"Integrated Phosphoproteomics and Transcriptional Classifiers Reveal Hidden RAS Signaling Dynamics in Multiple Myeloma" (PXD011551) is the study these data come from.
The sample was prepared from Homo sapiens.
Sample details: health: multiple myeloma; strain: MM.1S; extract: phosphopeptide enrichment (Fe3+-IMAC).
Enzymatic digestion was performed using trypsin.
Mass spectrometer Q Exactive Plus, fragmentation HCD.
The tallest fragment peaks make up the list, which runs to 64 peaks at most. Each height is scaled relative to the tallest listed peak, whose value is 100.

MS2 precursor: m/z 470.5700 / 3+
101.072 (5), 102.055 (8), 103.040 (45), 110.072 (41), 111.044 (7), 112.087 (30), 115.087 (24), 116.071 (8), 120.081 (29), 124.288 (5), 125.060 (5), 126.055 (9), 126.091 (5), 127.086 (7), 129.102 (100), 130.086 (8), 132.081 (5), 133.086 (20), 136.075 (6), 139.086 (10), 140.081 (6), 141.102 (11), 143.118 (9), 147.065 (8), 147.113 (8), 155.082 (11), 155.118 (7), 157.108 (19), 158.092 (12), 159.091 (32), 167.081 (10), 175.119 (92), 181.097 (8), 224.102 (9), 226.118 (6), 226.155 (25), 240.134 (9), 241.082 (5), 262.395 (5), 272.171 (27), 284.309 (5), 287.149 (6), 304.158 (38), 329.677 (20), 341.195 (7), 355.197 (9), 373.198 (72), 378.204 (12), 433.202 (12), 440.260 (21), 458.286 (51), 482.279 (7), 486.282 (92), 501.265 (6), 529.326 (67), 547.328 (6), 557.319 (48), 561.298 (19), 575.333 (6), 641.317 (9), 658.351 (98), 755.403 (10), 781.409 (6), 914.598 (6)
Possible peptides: {"RFS[Phospho]LAPPKEER": "99%"}
Modifications: phosphorylation on S3
Calculated monoisotopic mass: 1408.6864 Da
Error: +1.2 ppm
Intensity explained: 51%
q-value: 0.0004
Peak labels:
101.072 5 unassigned
102.055 8 immonium E
103.040 45 unassigned
110.072 41 unassigned
111.044 7 unassigned
112.087 30 immonium R-NH3
115.087 24 unassigned
116.071 8 unassigned
120.081 29 immonium F
124.288 5 unassigned
125.060 5 unassigned
126.055 9 unassigned
126.091 5 unassigned
127.086 7 unassigned
129.102 100 unassigned
130.086 8 unassigned
132.081 5 unassigned
133.086 20 unassigned
136.075 6 unassigned
139.086 10 unassigned
140.081 6 unassigned
141.102 11 unassigned
143.118 9 unassigned
147.065 8 unassigned
147.113 8 unassigned
155.082 11 unassigned
155.118 7 unassigned
157.108 19 y1-H2O
158.092 12 y1-NH3
159.091 32 unassigned
167.081 10 unassigned
175.119 92 y1
181.097 8 unassigned
224.102 9 unassigned
226.118 6 unassigned
226.155 25 internal PK
240.134 9 unassigned
241.082 5 unassigned
262.395 5 unassigned
272.171 27 unassigned
284.309 5 unassigned
287.149 6 b2-NH3
304.158 38 y2
329.677 20 y5²⁺
341.195 7 unassigned
355.197 9 internal PKE
373.198 72 b3-H3PO4
378.204 12 y6²⁺
433.202 12 y3
440.260 21 b8-H3PO4²⁺
458.286 51 unassigned
482.279 7 unassigned
486.282 92 b4-H3PO4
501.265 6 unassigned
529.326 67 unassigned
547.328 6 unassigned
557.319 48 b5-H3PO4
561.298 19 y4
575.333 6 unassigned
641.317 9 y5-NH3
658.351 98 y5
755.403 10 y6
781.409 6 unassigned
914.598 6 unassigned